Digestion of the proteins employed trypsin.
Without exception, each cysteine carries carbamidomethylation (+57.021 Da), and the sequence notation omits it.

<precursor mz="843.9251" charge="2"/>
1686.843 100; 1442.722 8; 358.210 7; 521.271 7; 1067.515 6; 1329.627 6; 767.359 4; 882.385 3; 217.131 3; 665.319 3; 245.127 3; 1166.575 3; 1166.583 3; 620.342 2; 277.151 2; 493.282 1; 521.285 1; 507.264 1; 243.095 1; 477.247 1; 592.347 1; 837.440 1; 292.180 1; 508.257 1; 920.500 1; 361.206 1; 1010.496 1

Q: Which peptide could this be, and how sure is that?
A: MIIYVGKDYQDVSR
Match confidence: 0.99
Close rivals: none close

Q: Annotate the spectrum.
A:
mz,ion
767.359,y6
882.385,y7
1010.496,y8
1067.515,y9
1166.583,y10
1329.627,y11
665.319,y11 2+
1442.722,y12
358.210,b3
521.285,b4
620.342,b5
920.500,b8
245.127,y2-NH3
217.131,a2
493.282,a4
592.347,a5
1686.843,precursor